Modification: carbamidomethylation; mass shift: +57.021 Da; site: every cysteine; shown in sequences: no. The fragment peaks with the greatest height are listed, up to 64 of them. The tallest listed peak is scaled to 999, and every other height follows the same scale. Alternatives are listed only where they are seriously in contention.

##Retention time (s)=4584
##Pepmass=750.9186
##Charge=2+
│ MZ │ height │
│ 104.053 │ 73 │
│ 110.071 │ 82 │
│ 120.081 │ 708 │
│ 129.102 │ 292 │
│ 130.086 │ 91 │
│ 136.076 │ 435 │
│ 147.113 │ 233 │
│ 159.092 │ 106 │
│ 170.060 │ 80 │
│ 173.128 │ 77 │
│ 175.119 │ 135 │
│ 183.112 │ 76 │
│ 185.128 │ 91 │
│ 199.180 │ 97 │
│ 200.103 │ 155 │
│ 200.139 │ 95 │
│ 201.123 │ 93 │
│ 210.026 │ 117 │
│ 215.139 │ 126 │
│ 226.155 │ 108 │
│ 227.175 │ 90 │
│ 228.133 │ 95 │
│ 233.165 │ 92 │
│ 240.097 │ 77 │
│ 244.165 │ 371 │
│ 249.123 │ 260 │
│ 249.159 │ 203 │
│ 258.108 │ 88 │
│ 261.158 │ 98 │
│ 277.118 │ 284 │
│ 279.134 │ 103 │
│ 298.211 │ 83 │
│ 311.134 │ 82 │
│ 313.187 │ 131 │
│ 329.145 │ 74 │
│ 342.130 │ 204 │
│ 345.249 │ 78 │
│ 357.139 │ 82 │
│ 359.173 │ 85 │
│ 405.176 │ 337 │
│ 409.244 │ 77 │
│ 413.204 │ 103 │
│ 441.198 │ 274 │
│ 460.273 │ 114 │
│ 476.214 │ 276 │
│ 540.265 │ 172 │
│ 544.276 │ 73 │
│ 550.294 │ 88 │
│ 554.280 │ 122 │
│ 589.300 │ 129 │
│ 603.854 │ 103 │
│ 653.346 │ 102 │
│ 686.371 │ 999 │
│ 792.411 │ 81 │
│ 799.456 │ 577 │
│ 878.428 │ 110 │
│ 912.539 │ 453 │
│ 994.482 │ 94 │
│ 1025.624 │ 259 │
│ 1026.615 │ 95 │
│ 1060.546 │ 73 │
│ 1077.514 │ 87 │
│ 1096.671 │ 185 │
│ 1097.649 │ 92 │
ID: FEQALILPEDVVK
P(correct): 0.99
Formula: C70H113N15O21; Monoisotopic mass: 1499.8235 Da; Precursor mass error: -0.6 ppm; Bond coverage: 9 of 12; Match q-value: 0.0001; Observed mass: 1499.823 Da; Order not fixed by the main ion series: F1-E2, P8-E9
Peaks accounted for:
immonium F 120.081
y1-H2O 129.102
y1-NH3 130.086
y1 147.113
int. AL 185.128
int. LI-CO 199.180
int. QA 200.103
int. LI 227.175
int. EQ-H2O 240.097
a2 249.123
int. EQ 258.108
b2 277.118
int. ALI 298.211
int. EQA-H2O 311.134
int. QAL 313.187
int. EQA 329.145
int. PED 342.130
y3 345.249
b3 405.176
int. PEDV 441.198
y4 460.273
b4 476.214
int. PEDVV 540.265
b5 589.300
y11-H2O++ 603.854
y6 686.371
y7 799.456
y8 912.539
y9 1025.624

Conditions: The sample was digested using trypsin. Data acquired on Q Exactive HF.